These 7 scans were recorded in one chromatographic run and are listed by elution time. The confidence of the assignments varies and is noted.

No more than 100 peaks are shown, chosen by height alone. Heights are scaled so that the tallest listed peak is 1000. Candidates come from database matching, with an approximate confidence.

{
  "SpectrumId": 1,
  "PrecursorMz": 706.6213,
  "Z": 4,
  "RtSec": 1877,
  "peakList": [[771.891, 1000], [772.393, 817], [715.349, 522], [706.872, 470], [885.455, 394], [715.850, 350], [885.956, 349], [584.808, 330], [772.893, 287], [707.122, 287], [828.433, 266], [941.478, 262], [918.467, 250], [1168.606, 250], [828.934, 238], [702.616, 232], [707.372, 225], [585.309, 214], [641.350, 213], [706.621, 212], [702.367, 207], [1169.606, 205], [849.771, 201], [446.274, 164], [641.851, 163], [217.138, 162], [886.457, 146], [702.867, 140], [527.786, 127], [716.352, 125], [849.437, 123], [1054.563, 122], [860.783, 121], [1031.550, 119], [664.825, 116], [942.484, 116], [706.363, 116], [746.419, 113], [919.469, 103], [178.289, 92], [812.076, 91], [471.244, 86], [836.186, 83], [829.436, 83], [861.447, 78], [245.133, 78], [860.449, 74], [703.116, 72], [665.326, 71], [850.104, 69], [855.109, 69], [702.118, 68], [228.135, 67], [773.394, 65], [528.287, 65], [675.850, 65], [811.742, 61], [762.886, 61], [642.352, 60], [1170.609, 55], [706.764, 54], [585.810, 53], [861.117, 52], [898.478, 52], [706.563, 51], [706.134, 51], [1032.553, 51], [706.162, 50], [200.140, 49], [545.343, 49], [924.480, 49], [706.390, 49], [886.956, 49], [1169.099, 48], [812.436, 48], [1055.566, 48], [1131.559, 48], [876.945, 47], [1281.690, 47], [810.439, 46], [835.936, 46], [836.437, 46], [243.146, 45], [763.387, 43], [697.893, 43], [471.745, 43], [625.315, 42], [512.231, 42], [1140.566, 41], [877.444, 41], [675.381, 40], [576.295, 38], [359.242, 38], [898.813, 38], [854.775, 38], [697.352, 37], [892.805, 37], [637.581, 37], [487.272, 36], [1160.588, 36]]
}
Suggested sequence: MLNKPVEELNIITC(+57.02)HLGN(+0.98)GGSVSAIR
Estimated probability: 0.90
Labelled peaks:
int. LN-CO: 200.14
a2: 217.14
int. LN: 228.14
int. NK: 243.15
b2: 245.13
y3: 359.24
y4: 446.27
b8 2+: 471.24
b8 2+ isotope: 471.75
b4: 487.27
int. ITC(+57.02)H: 512.23
b9 2+: 527.79
b9 2+ isotope: 528.29
y5: 545.34
b10-NH3 2+: 576.30
b10 2+: 584.81
b10 2+ isotope: 585.31
b10 2+ 2nd isotope: 585.81
b11 2+: 641.35
b11 2+ isotope: 641.85
b11 2+ 2nd isotope: 642.35
y13 2+: 664.83
y13 2+ isotope: 665.33
b12 2+: 697.89
parent-H2O 4+: 702.12
parent-NH3 4+: 702.37
parent-NH3 4+ isotope: 702.62
parent-NH3 4+ 2nd isotope: 702.87
parent-NH3 4+ 3rd isotope: 703.12
parent 4+: 706.62
parent 4+ isotope: 706.87
parent 4+ 2nd isotope: 707.12
parent 4+ 3rd isotope: 707.37
y14 2+: 715.35
y14 2+ isotope: 715.85
y14 2+ 2nd isotope: 716.35
y8: 746.42
y15-H2O 2+: 762.89
y15-H2O 2+ isotope: 763.39
y15 2+: 771.89
y15 2+ isotope: 772.39
y15 2+ 2nd isotope: 772.89
y15 2+ 3rd isotope: 773.39
b7: 812.44
b14 2+: 828.43
b14 2+ isotope: 828.93
b14 2+ 2nd isotope: 829.44
y24 3+: 860.45
y24 3+ isotope: 860.78
y24 3+ 2nd isotope: 861.12
y24 3+ 3rd isotope: 861.45
y17-NH3 2+: 876.95
y17-NH3 2+ isotope: 877.44
y17 2+: 885.46
y17 2+ isotope: 885.96
y17 2+ 2nd isotope: 886.46
y17 2+ 3rd isotope: 886.96
y10: 918.47
y10 isotope: 919.47
b8: 941.48
b8 isotope: 942.48
y11: 1031.55
y11 isotope: 1032.55
b9: 1054.56
b9 isotope: 1055.57
y22-NH3 2+: 1160.59
b10: 1168.61
b10 isotope: 1169.61
b10 2nd isotope: 1170.61
b11: 1281.69

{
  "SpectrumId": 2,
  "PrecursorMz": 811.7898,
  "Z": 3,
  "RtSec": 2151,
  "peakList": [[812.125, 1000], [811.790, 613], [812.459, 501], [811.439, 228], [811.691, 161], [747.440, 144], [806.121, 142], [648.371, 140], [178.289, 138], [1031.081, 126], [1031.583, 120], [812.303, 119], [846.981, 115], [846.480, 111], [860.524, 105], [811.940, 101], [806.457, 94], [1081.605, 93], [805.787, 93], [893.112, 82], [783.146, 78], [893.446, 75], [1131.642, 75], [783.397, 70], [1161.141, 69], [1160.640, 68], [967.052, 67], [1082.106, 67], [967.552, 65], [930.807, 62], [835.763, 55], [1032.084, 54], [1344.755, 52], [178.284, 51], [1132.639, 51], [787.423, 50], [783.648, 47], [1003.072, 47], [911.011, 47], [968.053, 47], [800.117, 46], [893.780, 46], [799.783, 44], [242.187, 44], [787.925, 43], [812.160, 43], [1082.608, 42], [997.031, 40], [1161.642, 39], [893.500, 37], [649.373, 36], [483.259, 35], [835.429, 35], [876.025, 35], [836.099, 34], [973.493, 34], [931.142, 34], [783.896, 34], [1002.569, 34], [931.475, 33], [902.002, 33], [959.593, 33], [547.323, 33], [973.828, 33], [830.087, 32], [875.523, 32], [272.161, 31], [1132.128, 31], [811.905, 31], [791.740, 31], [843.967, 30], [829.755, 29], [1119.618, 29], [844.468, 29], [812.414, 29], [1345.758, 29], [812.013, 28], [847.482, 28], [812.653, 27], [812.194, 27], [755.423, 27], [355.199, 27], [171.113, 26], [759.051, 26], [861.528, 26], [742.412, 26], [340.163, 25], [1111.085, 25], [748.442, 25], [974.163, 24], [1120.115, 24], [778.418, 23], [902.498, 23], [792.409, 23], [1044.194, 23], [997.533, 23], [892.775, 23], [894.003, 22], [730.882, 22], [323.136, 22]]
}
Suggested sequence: IGTTGAIQPHINVGDVLVTTASVR(+14.02)
Estimated probability: 0.65
Labelled peaks:
b2: 171.11
b3: 272.16
b4-H2O: 355.20
b6-H2O: 483.26
y5: 547.32
y6: 648.37
y6 isotope: 649.37
b8: 742.41
y7: 747.44
y7 isotope: 748.44
b16-H2O 2+: 778.42
b16 2+: 787.42
b16 2+ isotope: 787.93
parent-H2O 3+: 805.79
parent-H2O 3+ isotope: 806.12
parent-H2O 3+ 2nd isotope: 806.46
parent 3+: 811.79
b17 2+: 843.97
b17 2+ isotope: 844.47
y16 2+: 846.48
y16 2+ isotope: 846.98
y16 2+ 2nd isotope: 847.48
y8: 860.52
y8 isotope: 861.53
b18 2+: 893.50
b18 2+ isotope: 894.00
y17-NH3 2+: 902.00
y17-NH3 2+ isotope: 902.50
y9: 959.59
y18 2+: 967.05
y18 2+ isotope: 967.55
y18 2+ 2nd isotope: 968.05
y19 2+: 1002.57
y19 2+ isotope: 1003.07
y20 2+: 1031.08
y20 2+ isotope: 1031.58
y20 2+ 2nd isotope: 1032.08
y21 2+: 1081.61
y21 2+ isotope: 1082.11
y21 2+ 2nd isotope: 1082.61
y11: 1131.64
y22 2+: 1132.13
y22 2+ isotope: 1132.64
y23 2+: 1160.64
y23 2+ isotope: 1161.14
y23 2+ 2nd isotope: 1161.64
y13: 1344.76
y13 isotope: 1345.76

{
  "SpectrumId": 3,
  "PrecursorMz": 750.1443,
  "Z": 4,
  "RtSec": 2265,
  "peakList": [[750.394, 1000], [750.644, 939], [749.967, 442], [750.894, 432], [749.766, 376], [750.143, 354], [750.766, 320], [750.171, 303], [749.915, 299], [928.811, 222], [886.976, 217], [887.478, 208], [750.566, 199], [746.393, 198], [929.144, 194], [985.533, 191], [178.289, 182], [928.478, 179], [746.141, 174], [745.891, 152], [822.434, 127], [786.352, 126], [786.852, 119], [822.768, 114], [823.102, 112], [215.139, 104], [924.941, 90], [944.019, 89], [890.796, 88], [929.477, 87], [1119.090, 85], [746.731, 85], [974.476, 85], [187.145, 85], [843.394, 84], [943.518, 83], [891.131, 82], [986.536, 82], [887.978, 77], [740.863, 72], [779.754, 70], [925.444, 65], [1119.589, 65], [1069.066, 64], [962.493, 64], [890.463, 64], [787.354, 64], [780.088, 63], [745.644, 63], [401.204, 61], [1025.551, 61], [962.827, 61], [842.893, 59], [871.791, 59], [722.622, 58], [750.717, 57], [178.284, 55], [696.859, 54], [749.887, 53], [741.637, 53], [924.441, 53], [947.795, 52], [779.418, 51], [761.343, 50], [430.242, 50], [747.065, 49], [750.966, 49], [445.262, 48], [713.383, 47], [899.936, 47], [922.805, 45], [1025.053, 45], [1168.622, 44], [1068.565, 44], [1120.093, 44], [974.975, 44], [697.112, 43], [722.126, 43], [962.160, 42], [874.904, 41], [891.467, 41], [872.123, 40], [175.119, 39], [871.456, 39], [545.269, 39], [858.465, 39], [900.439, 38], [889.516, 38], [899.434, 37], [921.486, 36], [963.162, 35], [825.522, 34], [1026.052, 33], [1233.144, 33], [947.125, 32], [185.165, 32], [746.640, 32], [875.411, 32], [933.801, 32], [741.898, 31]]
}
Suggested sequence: LTNGFEVTSYIGGE(+14.02)GHNLQEHSVILIR
Estimated probability: 0.85
Labelled peaks:
y1: 175.12
a2: 187.15
b2: 215.14
parent-H2O 4+: 745.64
parent-NH3 4+: 745.89
parent-NH3 4+ isotope: 746.14
y20 3+: 746.39
y20 3+ isotope: 746.73
y20 3+ 2nd isotope: 747.07
parent 4+: 750.14
parent 4+ isotope: 750.39
parent 4+ 2nd isotope: 750.64
parent 4+ 3rd isotope: 750.89
y21 3+: 779.42
y21 3+ isotope: 779.75
y21 3+ 2nd isotope: 780.09
y22 3+: 822.43
y22 3+ isotope: 822.77
y22 3+ 2nd isotope: 823.10
y15 2+: 858.47
y23 3+: 871.46
y23 3+ isotope: 871.79
y23 3+ 2nd isotope: 872.12
y16 2+: 886.98
y16 2+ isotope: 887.48
y16 2+ 2nd isotope: 887.98
y24 3+: 890.46
y24 3+ isotope: 890.80
y24 3+ 2nd isotope: 891.13
y24 3+ 3rd isotope: 891.47
y25 3+: 928.48
y25 3+ isotope: 928.81
y25 3+ 2nd isotope: 929.14
y25 3+ 3rd isotope: 929.48
y17 2+: 943.52
y17 2+ isotope: 944.02
y26 3+: 962.16
y26 3+ isotope: 962.49
y26 3+ 2nd isotope: 962.83
y26 3+ 3rd isotope: 963.16
y18 2+: 1025.05
y18 2+ isotope: 1025.55
y18 2+ 2nd isotope: 1026.05
y19 2+: 1068.57
y19 2+ isotope: 1069.07
y20 2+: 1119.09
y20 2+ isotope: 1119.59
y20 2+ 2nd isotope: 1120.09
y21 2+: 1168.62
y22 2+: 1233.14

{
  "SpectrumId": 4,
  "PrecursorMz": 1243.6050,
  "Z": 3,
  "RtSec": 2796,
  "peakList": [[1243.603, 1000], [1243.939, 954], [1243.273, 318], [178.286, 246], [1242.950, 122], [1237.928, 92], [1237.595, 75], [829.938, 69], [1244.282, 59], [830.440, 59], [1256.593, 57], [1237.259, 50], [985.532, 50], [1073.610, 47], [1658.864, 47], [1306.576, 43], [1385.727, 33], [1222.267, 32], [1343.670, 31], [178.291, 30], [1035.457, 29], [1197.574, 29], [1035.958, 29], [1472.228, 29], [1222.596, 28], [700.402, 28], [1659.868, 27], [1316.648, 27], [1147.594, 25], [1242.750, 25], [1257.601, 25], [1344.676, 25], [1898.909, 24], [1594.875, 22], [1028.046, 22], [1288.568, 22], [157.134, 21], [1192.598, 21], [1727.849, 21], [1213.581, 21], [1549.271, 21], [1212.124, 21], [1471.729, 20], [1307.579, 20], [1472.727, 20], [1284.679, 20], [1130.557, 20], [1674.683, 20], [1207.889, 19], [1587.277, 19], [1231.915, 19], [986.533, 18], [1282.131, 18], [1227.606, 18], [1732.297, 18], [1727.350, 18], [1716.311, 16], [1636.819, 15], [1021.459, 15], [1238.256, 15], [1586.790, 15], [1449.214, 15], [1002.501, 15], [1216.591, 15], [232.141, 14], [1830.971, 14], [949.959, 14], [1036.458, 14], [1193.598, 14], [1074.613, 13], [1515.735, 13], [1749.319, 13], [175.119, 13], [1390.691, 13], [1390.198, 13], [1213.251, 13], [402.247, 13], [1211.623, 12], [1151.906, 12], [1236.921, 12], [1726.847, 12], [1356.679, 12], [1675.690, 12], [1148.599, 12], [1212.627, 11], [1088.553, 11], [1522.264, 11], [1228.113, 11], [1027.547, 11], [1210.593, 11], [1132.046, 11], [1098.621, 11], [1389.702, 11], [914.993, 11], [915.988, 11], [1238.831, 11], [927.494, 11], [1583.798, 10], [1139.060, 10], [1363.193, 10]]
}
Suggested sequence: YFNPVGAHPSGDMGEDPQGIPNNLM(+15.99)PYIAQVAVGR isolated at M+1
Estimated probability: 0.90
Labelled peaks:
y1: 175.12
y2: 232.14
y4: 402.25
y15 2+: 829.94
y15 2+ isotope: 830.44
y17 2+: 914.99
y19 2+: 1027.55
y19 2+ isotope: 1028.05
b20 2+: 1035.46
b20 2+ isotope: 1035.96
b20 2+ 2nd isotope: 1036.46
y10: 1073.61
y10 isotope: 1074.61
parent-H2O 3+: 1237.26
parent-H2O 3+ isotope: 1237.60
parent-H2O 3+ 2nd isotope: 1237.93
parent-H2O 3+ 3rd isotope: 1238.26
y15-CH4SO: 1594.88
y15: 1658.86
y15 isotope: 1659.87
b16: 1674.68
b16 isotope: 1675.69

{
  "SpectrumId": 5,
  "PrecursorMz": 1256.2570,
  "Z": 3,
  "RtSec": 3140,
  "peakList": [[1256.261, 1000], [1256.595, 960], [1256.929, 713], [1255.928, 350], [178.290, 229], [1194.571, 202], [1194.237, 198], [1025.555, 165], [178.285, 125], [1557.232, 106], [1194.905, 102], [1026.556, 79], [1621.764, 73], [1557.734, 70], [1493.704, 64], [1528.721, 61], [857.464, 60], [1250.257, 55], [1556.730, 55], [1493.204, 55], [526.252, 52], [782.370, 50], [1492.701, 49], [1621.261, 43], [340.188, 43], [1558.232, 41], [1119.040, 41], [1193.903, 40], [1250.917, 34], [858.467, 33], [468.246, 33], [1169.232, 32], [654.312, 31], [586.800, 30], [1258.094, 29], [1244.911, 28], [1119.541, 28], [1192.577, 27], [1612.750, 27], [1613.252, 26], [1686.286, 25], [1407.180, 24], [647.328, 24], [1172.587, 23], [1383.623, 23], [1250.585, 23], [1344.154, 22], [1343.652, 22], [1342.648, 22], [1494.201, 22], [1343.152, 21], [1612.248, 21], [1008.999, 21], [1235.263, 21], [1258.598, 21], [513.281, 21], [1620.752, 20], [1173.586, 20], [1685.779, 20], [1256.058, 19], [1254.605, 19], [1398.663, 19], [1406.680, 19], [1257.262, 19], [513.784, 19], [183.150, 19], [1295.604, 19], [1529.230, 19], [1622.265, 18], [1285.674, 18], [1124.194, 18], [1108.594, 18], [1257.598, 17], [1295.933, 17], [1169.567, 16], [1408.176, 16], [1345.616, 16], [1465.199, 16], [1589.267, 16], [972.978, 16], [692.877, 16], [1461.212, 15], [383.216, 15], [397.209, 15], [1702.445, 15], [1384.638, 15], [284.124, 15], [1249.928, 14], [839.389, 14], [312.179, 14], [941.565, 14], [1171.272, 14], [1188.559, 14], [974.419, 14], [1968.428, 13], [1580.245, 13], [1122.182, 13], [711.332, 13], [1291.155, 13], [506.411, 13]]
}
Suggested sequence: ADPLEQGAGDQGLMFGYATNETDVLM(+15.99)PAPITYAHR isolated at M+1
Estimated probability: 0.90
Labelled peaks:
b3: 284.12
y2: 312.18
int. PLE: 340.19
y3: 383.22
b4: 397.21
int. PLEQ: 468.25
y9 2+: 513.28
y9 2+ isotope: 513.78
b5: 526.25
y10 2+: 586.80
y5: 647.33
b6: 654.31
y12 2+: 692.88
b7: 711.33
b8: 782.37
b9: 839.39
y7: 857.46
y7 isotope: 858.47
y17 2+: 972.98
y9: 1025.56
y9 isotope: 1026.56
y10-CH4SO: 1108.59
y10: 1172.59
y10 isotope: 1173.59
y33 3+: 1193.90
y33 3+ isotope: 1194.24
y33 3+ 2nd isotope: 1194.57
y33 3+ 3rd isotope: 1194.91
parent-H2O 3+: 1249.93
parent-NH3 3+: 1250.26
parent-NH3 3+ isotope: 1250.59
parent-NH3 3+ 2nd isotope: 1250.92
parent 3+: 1255.93
parent 3+ isotope: 1256.26
parent 3+ 2nd isotope: 1256.60
parent 3+ 3rd isotope: 1256.93
y11: 1285.67
y24 2+: 1342.65
y24 2+ isotope: 1343.15
y24 2+ 2nd isotope: 1343.65
y24 2+ 3rd isotope: 1344.15
b14: 1383.62
b14 isotope: 1384.64
y25 2+: 1406.68
y25 2+ isotope: 1407.18
y27 2+: 1492.70
y27 2+ isotope: 1493.20
y27 2+ 2nd isotope: 1493.70
y27 2+ 3rd isotope: 1494.20
y29 2+: 1556.73
y29 2+ isotope: 1557.23
y29 2+ 2nd isotope: 1557.73
y29 2+ 3rd isotope: 1558.23
y30-NH3 2+: 1612.25
y30-NH3 2+ isotope: 1612.75
y30-NH3 2+ 2nd isotope: 1613.25
y30 2+: 1620.75
y30 2+ isotope: 1621.26
y30 2+ 2nd isotope: 1621.76
y30 2+ 3rd isotope: 1622.27

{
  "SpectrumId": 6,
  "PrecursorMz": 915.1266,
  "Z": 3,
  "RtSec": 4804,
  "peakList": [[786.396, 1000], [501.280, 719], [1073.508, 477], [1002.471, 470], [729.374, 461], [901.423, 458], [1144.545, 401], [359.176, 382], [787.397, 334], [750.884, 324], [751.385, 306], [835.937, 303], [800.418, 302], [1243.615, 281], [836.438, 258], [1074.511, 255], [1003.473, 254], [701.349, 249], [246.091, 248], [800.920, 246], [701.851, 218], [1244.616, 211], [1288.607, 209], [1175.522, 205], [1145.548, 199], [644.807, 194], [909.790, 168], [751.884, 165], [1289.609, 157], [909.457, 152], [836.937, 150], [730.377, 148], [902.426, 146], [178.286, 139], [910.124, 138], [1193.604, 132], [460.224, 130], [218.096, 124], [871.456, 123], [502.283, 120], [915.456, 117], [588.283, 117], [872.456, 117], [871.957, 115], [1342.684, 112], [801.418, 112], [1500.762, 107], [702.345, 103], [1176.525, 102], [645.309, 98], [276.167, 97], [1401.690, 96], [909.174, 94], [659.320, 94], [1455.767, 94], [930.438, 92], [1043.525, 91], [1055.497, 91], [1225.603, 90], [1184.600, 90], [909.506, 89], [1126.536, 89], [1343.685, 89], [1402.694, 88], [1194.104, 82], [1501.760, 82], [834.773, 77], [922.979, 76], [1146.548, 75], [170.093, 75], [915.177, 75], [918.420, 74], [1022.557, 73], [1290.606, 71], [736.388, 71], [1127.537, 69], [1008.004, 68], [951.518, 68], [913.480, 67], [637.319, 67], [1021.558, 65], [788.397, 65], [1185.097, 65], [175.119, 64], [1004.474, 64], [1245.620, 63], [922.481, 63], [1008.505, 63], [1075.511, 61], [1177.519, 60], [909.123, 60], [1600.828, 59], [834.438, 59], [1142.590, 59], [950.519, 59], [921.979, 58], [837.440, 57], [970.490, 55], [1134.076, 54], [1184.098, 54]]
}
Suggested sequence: unidentified

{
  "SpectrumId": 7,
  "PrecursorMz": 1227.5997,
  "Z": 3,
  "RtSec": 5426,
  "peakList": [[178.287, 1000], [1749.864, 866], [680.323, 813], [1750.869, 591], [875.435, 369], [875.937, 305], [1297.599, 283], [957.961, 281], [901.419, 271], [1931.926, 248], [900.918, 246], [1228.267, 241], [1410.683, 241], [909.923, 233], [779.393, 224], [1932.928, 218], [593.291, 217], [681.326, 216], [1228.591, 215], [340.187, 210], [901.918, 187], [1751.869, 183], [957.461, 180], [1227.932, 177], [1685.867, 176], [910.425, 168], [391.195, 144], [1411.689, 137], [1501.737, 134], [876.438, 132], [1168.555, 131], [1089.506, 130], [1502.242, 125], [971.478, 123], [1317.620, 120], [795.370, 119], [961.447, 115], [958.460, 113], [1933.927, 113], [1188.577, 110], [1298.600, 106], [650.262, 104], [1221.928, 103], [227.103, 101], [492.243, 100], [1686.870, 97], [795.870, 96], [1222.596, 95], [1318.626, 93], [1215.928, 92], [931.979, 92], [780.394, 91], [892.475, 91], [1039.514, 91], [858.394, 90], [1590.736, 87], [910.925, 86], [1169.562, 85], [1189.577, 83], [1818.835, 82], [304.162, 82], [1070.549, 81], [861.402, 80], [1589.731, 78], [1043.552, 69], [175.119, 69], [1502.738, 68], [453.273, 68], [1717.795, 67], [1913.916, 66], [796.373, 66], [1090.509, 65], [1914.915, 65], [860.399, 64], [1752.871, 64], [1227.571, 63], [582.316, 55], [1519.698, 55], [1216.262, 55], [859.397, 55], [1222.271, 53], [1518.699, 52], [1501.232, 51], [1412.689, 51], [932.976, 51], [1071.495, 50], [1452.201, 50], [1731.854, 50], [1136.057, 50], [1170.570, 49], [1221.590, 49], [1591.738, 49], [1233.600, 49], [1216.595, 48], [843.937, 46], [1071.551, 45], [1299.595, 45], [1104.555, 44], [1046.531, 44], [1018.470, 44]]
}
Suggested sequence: TLGC(+57.02)W(+31.99)PLTGAVESNAQTLPEIIEEM(+15.99)LVSTTSER
Estimated probability: 0.85
Labelled peaks:
y1: 175.12
int. PE: 227.10
y2: 304.16
int. LPE: 340.19
y3: 391.20
int. LPEI: 453.27
y4: 492.24
int. PEIIE: 582.32
y5: 593.29
b5: 650.26
y6: 680.32
y6 isotope: 681.33
y7: 779.39
y7 isotope: 780.39
b7: 860.40
y15 2+: 875.44
y15 2+ isotope: 875.94
y15 2+ 2nd isotope: 876.44
y8: 892.48
y16 2+: 931.98
b8: 961.45
b9: 1018.47
y9: 1039.51
y18 2+: 1046.53
b10-H2O: 1071.50
b10: 1089.51
b10 isotope: 1090.51
y10-CH4SO: 1104.56
y10: 1168.56
y10 isotope: 1169.56
y10 2nd isotope: 1170.57
b11: 1188.58
b11 isotope: 1189.58
parent-H2O 3+: 1221.59
parent-H2O 3+ isotope: 1221.93
parent-H2O 3+ 2nd isotope: 1222.27
parent-H2O 3+ 3rd isotope: 1222.60
y11-CH4SO: 1233.60
y11: 1297.60
y11 isotope: 1298.60
y11 2nd isotope: 1299.60
b12: 1317.62
b12 isotope: 1318.63
y12: 1410.68
y12 isotope: 1411.69
y12 2nd isotope: 1412.69
b14: 1518.70
b14 isotope: 1519.70
b15: 1589.73
b15 isotope: 1590.74
b15 2nd isotope: 1591.74
y15-CH4SO: 1685.87
y15-CH4SO isotope: 1686.87
b16: 1717.80
y15-H2O: 1731.85
y15: 1749.86
y15 isotope: 1750.87
y15 2nd isotope: 1751.87
y15 3rd isotope: 1752.87
b17: 1818.84
b18-H2O: 1913.92
b18-H2O isotope: 1914.92
b18: 1931.93
b18 isotope: 1932.93
b18 2nd isotope: 1933.93

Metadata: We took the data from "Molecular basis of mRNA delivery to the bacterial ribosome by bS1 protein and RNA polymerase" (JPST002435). The sample analysed here came from Escherichia coli. Experimental condition: fraction: peptide SEC fraction 6. Digested with trypsin. Spectra from Orbitrap Fusion Lumos, fragmentation method HCD.